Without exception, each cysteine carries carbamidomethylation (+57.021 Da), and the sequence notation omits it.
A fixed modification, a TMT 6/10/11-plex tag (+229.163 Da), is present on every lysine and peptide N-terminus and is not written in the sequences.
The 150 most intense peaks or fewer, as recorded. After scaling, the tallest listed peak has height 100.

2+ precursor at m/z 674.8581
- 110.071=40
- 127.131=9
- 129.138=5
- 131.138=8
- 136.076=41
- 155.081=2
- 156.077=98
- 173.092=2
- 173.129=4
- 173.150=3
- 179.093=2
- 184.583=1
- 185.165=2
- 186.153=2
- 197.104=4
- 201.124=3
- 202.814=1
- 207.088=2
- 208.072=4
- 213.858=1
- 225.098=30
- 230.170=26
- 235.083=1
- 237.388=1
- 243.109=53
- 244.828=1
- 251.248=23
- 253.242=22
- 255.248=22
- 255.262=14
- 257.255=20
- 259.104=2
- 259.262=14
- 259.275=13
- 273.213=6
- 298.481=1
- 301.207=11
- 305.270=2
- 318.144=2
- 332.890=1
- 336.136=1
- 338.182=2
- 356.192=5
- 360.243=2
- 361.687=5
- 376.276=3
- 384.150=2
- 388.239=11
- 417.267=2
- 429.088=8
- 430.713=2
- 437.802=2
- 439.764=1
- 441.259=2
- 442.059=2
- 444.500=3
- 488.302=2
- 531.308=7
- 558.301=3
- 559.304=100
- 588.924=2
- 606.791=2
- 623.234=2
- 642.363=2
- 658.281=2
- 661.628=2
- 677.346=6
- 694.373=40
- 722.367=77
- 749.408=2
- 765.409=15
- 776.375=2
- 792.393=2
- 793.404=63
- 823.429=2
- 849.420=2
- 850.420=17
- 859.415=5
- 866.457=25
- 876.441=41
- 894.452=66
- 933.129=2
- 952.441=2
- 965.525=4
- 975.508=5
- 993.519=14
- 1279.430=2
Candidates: {"ASGNYATVISH": 0.99}
Mods: only the fixed ones
Chemical formula: C56[13C]4H94N15[15N]O19
Error: +2.3 ppm
Protein match: Large ribosomal subunit protein uL2 (A0A3Q2GL56)
Neutral mass: 1347.702 Da
Explained peaks:
ion	m/z
y1	156.077
y2	243.109
y3	356.192
b1	301.207
b2	388.239
b4	559.304
b5	722.367
b6	793.404
b7	894.452
b8	993.519
y2-H2O	225.098
y3-H2O	338.182
b6-NH3	776.375
b7-H2O	876.441
b8-H2O	975.508
a1	273.213
a2	360.243
a3	417.267
a4	531.308
a5	694.373
a6	765.409
a7	866.457
a8	965.525
internal-AT-H2O	155.081
internal-AT	173.092
internal-TV-CO	173.129
internal-TV	201.124
internal-SGN	259.104
imm. H	110.071
imm. Y	136.076
cleaved tag	230.170
reporter	127.131
reporter	129.138
reporter	131.138

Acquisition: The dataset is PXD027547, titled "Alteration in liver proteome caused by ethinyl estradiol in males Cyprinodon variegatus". Sample organism: Cyprinodon variegatus. Sample details: run type: fraction series; material: liver; sex: male; TMT mix: 5 ethinyl estradiol 100 ng/L pools and 5 solvent control (DMSO) pools; time: 7 days exposure. For digestion, trypsin was used. Mass spectrometer used: LTQ Orbitrap Elite.